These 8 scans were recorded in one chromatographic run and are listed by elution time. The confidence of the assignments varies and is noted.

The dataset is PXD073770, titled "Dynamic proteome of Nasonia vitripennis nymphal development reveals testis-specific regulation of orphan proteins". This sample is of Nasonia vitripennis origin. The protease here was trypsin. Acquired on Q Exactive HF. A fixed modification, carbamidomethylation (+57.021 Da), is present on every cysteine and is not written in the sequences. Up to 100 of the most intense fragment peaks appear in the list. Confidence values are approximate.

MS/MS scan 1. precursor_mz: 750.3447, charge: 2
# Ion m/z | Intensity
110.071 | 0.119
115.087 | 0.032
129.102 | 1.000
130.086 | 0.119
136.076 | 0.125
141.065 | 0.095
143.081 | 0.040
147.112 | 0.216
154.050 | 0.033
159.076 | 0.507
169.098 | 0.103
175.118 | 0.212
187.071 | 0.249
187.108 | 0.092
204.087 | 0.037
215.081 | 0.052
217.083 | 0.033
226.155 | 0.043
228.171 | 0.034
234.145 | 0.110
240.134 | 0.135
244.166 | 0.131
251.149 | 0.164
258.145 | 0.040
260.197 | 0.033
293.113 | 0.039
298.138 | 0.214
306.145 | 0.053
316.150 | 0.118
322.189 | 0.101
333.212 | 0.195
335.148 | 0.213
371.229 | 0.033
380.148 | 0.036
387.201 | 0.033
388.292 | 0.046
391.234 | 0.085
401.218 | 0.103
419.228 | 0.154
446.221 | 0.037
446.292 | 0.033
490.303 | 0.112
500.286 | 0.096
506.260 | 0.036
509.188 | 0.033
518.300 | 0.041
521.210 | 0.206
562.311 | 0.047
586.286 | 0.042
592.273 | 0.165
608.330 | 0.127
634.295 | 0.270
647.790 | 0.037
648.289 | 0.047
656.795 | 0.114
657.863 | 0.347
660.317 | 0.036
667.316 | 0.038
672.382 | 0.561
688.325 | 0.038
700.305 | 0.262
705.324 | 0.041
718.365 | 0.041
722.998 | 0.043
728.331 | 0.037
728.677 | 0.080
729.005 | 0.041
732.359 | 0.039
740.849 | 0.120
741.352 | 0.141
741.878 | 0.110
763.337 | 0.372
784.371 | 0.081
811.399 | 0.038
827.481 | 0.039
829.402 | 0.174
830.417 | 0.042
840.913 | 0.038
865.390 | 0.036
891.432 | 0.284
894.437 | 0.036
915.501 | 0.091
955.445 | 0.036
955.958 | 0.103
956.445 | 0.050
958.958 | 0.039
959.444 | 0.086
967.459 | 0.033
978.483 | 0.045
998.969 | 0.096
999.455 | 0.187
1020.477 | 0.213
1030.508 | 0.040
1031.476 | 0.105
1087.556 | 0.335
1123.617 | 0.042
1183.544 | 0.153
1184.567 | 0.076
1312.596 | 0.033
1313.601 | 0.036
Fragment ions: 175.118 = y1 +R, 335.148 = y2 +C, 521.210 = y4 +GE, 634.295 = y5 +L, 763.337 = y6 +E, 891.432 = y7 +K, 446.221 = y7++, 1020.477 = y8 +E, 1183.544 = y9 +Y, 592.273 = y9++, 1312.596 = y10 +E, 656.795 = y10++, 700.305 = y11++ +S, 187.108 = b2 +VS, 316.150 = b3 +E, 865.390 = b7, 978.483 = b8 +L, 647.790 = y10-H2O++, 648.289 = y10-NH3++, 169.098 = b2-H2O, 298.138 = b3-H2O, 740.849 = p-H2O++, 371.229 = int KEL, 509.188 = int SEYE, 136.076 = immonium Y, 741.352 = p-H2O++ isotope, 1313.601 = y10 isotope
Top hit: VSEYEKELGECR picked at isotope +1
Match confidence: near certain
PTMs: only the fixed ones; Chemical formula: C62H99N17O24S; Share of listed intensity explained: 32%

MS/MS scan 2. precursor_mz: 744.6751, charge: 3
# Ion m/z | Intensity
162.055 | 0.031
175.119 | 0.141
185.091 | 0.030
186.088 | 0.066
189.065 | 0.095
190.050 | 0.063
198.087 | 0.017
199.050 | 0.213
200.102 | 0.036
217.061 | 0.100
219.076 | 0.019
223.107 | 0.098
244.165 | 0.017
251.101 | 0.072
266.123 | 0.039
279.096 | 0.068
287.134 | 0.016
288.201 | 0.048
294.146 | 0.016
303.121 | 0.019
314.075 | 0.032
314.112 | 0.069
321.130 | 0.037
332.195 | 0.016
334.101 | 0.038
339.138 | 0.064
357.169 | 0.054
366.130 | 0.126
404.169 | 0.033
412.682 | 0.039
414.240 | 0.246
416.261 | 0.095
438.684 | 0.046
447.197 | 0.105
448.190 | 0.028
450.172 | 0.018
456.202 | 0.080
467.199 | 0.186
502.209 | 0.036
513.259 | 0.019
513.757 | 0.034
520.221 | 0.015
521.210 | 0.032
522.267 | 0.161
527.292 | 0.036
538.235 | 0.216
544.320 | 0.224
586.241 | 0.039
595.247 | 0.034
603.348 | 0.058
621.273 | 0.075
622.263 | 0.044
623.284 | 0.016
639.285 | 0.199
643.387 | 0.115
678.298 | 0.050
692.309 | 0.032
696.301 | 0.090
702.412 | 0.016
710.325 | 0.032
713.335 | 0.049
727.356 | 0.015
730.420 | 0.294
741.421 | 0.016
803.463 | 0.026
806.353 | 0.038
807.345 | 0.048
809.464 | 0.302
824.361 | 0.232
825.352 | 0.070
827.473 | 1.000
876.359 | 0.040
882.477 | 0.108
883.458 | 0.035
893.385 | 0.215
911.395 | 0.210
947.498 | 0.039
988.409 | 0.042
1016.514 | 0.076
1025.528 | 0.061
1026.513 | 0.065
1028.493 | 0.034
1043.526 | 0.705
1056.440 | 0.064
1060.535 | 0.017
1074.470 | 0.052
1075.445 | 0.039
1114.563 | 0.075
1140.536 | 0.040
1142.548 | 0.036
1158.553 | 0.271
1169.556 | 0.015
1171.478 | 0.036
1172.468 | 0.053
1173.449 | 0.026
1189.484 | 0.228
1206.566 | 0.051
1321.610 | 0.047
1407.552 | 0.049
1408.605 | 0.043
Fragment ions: no assignments
Top hit: no reliable match

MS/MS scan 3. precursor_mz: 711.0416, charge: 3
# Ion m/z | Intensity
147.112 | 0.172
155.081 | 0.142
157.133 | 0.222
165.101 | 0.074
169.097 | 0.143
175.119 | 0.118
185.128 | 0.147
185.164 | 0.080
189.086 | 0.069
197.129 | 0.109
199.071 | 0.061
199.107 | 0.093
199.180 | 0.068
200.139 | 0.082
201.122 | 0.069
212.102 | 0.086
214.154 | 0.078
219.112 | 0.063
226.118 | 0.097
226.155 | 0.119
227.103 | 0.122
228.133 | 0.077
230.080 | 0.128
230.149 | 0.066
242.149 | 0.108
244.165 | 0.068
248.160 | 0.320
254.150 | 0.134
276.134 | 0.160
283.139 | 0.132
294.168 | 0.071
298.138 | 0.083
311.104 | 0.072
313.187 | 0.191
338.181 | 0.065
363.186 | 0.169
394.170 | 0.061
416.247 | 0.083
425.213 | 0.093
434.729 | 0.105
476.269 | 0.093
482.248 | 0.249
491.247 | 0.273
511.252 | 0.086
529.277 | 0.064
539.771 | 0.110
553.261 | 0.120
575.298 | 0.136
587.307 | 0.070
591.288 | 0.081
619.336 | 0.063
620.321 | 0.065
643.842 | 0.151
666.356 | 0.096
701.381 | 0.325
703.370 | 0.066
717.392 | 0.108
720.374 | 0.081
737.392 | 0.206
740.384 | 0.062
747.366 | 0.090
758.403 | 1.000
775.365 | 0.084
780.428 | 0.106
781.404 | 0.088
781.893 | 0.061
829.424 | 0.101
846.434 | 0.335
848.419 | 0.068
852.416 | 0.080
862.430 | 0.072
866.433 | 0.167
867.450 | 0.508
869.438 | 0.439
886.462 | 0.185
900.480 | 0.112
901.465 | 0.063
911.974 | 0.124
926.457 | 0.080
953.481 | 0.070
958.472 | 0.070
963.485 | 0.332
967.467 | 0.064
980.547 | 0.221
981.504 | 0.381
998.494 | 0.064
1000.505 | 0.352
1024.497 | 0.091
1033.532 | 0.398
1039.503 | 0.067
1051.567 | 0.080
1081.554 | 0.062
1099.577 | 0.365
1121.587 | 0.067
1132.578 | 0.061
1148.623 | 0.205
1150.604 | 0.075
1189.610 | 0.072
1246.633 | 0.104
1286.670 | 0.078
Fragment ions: 147.112 = y1 +K, 248.160 = y2 +T, 780.428 = y7, 980.547 = y9 +LS, 1051.567 = y10 +A, 1148.623 = y11 +P, 294.168 = b2 +HR, 619.336 = b5 +PLD, 720.374 = b6 +T, 867.450 = b7 +F, 981.504 = b8 +N, 491.247 = b8++, 539.771 = b9++ +P, 575.298 = b10++ +A, 230.149 = y2-H2O, 963.485 = b8-H2O, 482.248 = b8-H2O++, 666.356 = b12-H2O++, 283.139 = int NPA
Top hit: HRPLDTFNPALSGQLFSTK picked at isotope +2
Match confidence: near certain
PTMs: none; Chemical formula: C96H149N27O28; Share of listed intensity explained: 26%

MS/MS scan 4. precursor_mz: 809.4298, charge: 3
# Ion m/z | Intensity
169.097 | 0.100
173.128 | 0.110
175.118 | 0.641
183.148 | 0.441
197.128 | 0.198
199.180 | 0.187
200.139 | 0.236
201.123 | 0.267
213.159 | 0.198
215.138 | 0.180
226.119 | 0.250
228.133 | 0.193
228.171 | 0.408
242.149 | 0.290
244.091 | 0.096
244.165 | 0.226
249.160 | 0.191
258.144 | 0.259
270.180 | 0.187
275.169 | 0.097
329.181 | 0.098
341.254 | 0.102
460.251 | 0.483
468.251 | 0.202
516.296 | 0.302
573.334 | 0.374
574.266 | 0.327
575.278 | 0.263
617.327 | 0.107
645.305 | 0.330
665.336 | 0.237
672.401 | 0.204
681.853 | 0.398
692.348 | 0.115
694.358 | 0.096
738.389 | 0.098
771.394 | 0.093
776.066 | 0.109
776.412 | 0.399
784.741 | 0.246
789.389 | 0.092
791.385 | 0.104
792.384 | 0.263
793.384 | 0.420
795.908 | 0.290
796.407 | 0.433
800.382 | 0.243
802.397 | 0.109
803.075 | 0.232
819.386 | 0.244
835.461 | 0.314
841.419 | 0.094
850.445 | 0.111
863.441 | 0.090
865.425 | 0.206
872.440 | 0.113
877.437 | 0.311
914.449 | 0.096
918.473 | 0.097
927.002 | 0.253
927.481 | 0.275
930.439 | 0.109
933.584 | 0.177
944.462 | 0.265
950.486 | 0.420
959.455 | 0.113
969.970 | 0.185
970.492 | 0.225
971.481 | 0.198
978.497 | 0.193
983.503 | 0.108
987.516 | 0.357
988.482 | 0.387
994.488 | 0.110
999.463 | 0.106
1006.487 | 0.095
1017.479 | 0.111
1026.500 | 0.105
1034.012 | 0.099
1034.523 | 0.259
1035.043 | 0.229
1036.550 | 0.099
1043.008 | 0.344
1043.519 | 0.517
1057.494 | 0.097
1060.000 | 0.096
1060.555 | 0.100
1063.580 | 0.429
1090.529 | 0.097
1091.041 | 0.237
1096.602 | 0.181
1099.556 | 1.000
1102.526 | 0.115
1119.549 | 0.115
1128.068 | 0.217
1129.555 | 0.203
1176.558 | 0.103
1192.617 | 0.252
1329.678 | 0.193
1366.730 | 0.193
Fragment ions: 275.169 = y2 +QK, 460.251 = y4 +GQ, 573.334 = y5 +I, 672.401 = y6 +V, 835.461 = y7 +Y, 950.486 = y8 +D, 1063.580 = y9 +L, 1192.617 = y10 +E, 1329.678 = y11 +H, 665.336 = y11++, 850.445 = y14++ +QLE, 914.449 = y15++ +Q, 978.497 = y16++ +Q, 1043.008 = y17++ +E, 1099.556 = y18++ +L, 776.066 = y19+++ +K, 228.171 = b2 +VK, 341.254 = b3 +L, 1096.602 = b9, 617.327 = b10++ +H, 681.853 = b11++ +E, 738.389 = b12++ +L, 795.908 = b13++ +D, 877.437 = b14++ +Y, 983.503 = b16++ +VI, 258.144 = y2-NH3, 841.419 = y14-H2O++, 969.970 = y16-NH3++, 1034.012 = y17-H2O++, 1034.523 = y17-NH3++, 1091.041 = y18-NH3++, 918.473 = b15-NH3++, 270.180 = int VIG, 796.407 = b13++ isotope, 1043.519 = y17++ isotope
Top hit: VKLEQQQLEHELDYVIGQQK picked at isotope +1
Match confidence: near certain
PTMs: none; Chemical formula: C107H173N29O35; Share of listed intensity explained: 42%; Organism: Nasonia vitripennis

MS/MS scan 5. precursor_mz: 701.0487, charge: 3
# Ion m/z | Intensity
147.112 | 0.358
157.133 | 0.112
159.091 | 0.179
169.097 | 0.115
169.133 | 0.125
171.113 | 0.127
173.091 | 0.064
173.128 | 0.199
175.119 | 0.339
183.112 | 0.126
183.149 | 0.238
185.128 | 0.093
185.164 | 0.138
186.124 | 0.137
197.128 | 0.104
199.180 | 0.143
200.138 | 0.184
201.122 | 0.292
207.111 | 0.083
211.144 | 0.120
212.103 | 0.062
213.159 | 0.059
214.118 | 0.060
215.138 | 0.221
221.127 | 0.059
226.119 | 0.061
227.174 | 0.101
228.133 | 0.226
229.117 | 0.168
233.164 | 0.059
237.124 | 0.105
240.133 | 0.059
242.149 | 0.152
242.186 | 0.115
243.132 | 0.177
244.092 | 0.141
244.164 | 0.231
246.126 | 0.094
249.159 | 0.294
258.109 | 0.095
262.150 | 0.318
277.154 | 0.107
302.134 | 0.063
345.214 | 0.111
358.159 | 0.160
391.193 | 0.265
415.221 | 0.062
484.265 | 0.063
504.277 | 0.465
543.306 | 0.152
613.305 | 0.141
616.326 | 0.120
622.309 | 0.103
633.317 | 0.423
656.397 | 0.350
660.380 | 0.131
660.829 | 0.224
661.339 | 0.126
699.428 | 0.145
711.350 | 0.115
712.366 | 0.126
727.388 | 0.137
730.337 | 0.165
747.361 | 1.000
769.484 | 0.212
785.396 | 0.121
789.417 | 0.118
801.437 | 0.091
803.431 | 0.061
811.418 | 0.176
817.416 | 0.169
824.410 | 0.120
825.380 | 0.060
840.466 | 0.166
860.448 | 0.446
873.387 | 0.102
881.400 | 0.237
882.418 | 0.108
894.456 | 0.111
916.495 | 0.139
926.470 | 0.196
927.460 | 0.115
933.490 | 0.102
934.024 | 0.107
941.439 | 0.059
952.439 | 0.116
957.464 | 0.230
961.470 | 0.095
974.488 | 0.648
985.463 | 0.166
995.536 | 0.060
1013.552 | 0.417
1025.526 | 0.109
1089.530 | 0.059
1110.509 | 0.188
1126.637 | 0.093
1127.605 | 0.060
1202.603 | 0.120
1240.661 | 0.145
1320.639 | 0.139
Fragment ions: 175.119 = y1 +R, 262.150 = y2 +S, 391.193 = y3 +E, 504.277 = y4 +I, 633.317 = y5 +E, 747.361 = y6 +N, 860.448 = y7 +L, 974.488 = y8 +N, 1202.603 = y10 +DI, 242.186 = b2 +LK, 543.306 = b5 +TEA, 656.397 = b6 +I, 769.484 = b7 +L, 1013.552 = b9 +ED, 1126.637 = b10 +I, 1240.661 = b11 +N, 730.337 = y6-NH3, 957.464 = y8-NH3, 995.536 = b9-H2O, 302.134 = int TEA, 358.159 = int LED, 415.221 = int TEAI
Top hit: LKTEAILEDINLNEIESR picked at isotope +1
Match confidence: near certain
PTMs: none; Chemical formula: C90H154N24O33; Share of listed intensity explained: 38%; Organism: Nasonia vitripennis

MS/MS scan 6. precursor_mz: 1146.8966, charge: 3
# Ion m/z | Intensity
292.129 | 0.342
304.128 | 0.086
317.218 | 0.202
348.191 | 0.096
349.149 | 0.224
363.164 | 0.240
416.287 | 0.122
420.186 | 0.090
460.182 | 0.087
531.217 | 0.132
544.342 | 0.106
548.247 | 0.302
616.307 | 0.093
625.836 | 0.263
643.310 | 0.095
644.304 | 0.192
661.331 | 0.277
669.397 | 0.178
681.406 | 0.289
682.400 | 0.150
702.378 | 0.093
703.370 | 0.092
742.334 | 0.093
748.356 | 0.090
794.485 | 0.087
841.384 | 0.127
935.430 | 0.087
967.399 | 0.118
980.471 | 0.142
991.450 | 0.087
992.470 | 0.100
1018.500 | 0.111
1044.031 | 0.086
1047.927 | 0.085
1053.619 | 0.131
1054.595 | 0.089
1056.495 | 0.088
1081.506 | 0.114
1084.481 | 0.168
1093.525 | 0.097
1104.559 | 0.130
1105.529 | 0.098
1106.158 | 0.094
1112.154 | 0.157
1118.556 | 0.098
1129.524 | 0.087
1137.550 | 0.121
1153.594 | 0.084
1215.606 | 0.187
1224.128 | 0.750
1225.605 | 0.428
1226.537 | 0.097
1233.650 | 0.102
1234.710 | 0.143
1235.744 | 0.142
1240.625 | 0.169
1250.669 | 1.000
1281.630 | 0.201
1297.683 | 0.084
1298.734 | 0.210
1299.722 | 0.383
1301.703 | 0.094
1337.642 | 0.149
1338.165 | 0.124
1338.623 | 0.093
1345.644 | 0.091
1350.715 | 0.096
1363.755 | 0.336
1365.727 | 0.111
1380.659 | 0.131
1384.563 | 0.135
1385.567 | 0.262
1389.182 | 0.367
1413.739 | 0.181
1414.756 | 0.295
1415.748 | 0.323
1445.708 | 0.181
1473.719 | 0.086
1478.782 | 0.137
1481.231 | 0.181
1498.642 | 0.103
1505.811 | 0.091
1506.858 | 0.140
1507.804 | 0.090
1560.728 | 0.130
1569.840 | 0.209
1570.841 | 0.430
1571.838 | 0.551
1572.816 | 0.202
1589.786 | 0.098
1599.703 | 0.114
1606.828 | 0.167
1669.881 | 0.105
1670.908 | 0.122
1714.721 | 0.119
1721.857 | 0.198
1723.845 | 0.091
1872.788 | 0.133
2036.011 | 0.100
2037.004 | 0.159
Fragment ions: 317.218 = y3 +AVK, 416.287 = y4 +V, 544.342 = y5 +Q, 681.406 = y6 +H, 794.485 = y7 +I, 1153.594 = y10 +NNM, 1250.669 = y11 +P, 625.836 = y11++, 1363.755 = y12 +L, 1478.782 = y13 +D, 1606.828 = y14 +Q, 1721.857 = y15 +D, 2036.011 = y18 +SNL, 1018.500 = y18++, 1118.556 = y20++ +SL, 1224.128 = y22++ +PN, 1281.630 = y23++ +D, 1345.644 = y24++ +Q, 1389.182 = y25++ +S, 1445.708 = y26++ +L, 1481.231 = y27++ +A, 349.149 = b3 +GQY, 548.247 = b5 +QA, 661.331 = b6 +L, 748.356 = b7 +S, 991.450 = b9 +QD, 1233.650 = y11-NH3, 1589.786 = y14-NH3, 1215.606 = y22-NH3++, 1380.659 = y25-NH3++, 460.182 = b4-NH3, 531.217 = b5-NH3, 643.310 = b6-H2O, 644.304 = b6-NH3, 292.129 = int QY, 363.164 = int YQA, 420.186 = int QYQ, 2037.004 = y18 isotope
Top hit: GQYQALSQDPNSLSNLDQDLPNNMIHQVAVK picked at isotope +1
Match confidence: near certain
PTMs: none; Chemical formula: C146H233N43O51S; Share of listed intensity explained: 46%

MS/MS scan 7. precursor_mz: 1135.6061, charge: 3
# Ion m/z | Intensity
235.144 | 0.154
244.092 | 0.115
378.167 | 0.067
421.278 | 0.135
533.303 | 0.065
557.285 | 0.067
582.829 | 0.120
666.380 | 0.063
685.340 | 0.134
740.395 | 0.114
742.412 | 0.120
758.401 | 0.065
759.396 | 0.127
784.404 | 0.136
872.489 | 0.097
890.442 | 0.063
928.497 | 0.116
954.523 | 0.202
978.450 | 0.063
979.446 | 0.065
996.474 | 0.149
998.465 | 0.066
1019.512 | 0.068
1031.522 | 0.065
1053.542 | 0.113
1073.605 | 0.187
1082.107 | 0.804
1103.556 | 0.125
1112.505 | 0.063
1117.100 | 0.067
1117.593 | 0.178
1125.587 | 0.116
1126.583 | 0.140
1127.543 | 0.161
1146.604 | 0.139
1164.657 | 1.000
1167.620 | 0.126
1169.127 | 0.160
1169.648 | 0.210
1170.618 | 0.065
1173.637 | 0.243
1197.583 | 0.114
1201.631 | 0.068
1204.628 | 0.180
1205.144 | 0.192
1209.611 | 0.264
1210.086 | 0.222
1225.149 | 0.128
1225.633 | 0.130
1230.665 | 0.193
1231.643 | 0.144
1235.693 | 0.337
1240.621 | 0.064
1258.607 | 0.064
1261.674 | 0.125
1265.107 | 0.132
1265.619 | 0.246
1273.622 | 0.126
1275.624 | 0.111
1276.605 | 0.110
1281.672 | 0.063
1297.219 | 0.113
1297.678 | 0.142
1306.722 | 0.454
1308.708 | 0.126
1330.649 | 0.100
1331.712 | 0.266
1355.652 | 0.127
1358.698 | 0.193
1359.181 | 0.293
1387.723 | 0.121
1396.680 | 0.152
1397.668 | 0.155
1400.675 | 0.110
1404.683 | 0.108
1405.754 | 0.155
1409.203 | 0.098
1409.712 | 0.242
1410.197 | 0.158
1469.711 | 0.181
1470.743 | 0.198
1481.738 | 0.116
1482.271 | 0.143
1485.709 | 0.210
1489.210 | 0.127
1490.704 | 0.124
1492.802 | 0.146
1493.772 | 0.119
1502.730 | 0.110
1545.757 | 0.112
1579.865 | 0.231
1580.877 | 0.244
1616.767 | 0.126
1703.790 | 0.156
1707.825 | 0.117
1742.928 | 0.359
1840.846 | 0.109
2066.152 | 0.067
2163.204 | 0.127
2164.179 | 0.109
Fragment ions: 557.285 = y4, 685.340 = y5 +Q, 784.404 = y6 +V, 954.523 = y8 +GL, 1164.657 = y10 +PL, 582.829 = y10++, 1235.693 = y11 +A, 1306.722 = y12 +A, 1492.802 = y14 +SV, 1579.865 = y15 +S, 1742.928 = y16 +Y, 928.497 = y17++ +I, 2066.152 = y19 +PL, 2163.204 = y20 +P, 1082.107 = y20++, 1169.127 = y22++ +SS, 378.167 = b3 +YVD, 996.474 = b9, 1073.605 = y20-NH3++, 1117.100 = y21-NH3++, 978.450 = b9-H2O, 235.144 = a2, 421.278 = int PPLI, 979.446 = b9-H2O isotope, 1117.593 = y21-NH3++ isotope, 1580.877 = y15 isotope
Top hit: YVDEGFTALASSPPLIYSSVAAPLGLVQHLCK picked at isotope +1
Match confidence: very likely
PTMs: only the fixed ones; Chemical formula: C156H243N37O46S; Share of listed intensity explained: 37%

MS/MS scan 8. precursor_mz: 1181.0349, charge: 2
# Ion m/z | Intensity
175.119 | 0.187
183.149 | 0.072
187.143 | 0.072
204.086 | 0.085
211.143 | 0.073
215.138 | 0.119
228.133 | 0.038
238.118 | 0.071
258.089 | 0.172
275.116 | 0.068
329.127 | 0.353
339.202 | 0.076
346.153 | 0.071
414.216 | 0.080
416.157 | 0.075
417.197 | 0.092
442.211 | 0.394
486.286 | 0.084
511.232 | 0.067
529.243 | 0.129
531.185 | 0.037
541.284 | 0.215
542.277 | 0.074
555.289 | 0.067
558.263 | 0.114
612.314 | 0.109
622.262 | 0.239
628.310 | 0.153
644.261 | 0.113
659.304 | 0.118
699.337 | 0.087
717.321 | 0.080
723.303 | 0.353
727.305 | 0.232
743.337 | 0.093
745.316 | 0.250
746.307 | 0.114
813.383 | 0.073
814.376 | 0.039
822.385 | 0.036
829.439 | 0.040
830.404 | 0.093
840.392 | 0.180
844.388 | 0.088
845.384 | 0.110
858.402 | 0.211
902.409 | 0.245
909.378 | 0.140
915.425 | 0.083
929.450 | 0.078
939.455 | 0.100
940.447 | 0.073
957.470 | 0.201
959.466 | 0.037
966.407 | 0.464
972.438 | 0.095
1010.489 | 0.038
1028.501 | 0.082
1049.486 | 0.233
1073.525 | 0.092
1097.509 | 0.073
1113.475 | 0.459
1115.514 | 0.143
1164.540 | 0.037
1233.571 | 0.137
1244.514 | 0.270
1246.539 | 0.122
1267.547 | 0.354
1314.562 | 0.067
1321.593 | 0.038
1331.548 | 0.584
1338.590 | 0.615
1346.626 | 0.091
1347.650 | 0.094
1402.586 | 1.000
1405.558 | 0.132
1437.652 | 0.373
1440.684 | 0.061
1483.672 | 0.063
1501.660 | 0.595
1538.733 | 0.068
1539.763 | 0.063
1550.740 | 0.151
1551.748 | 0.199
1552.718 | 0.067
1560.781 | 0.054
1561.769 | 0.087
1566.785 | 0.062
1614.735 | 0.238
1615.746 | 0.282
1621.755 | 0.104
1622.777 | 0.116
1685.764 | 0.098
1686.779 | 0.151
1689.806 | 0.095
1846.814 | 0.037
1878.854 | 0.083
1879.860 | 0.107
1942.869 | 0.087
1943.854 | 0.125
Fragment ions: 175.119 = y1 +R, 622.262 = y5, 723.303 = y6 +T, 909.378 = y7 +W, 966.407 = y8 +G, 1113.475 = y9 +F, 1244.514 = y10 +M, 1331.548 = y11 +S, 1402.586 = y12 +A, 1501.660 = y13 +V, 1614.735 = y14 +L, 1685.764 = y15 +A, 1942.869 = y17 +PC, 215.138 = b2 +LT, 417.197 = b4 +DS, 745.316 = b7 +PCA, 858.402 = b8 +L, 957.470 = b9 +V, 1028.501 = b10 +A, 558.263 = y5-CH4SO, 659.304 = y6-CH4SO, 845.384 = y7-CH4SO, 902.409 = y8-CH4SO, 1267.547 = y11-CH4SO, 1338.590 = y12-CH4SO, 1437.652 = y13-CH4SO, 1550.740 = y14-CH4SO, 1878.854 = y17-CH4SO, 727.305 = b7-H2O, 840.392 = b8-H2O, 939.455 = b9-H2O, 1010.489 = b10-H2O, 187.143 = a2, 717.321 = a7, 830.404 = a8, 258.089 = int PC, 329.127 = int PCA, 416.157 = int SPCA, 442.211 = int PCAL, 612.314 = int PCALVA, 1551.748 = y14-CH4SO isotope, 1615.746 = y14 isotope, 1686.779 = y15 isotope, 1879.860 = y17-CH4SO isotope
Top hit: LTDSPCALVASMFGWTGNM(ox)ER picked at isotope +2
Match confidence: near certain
PTMs: oxidation on M19; Chemical formula: C100H155N27O33S3; Share of listed intensity explained: 69%; Organism: Nasonia vitripennis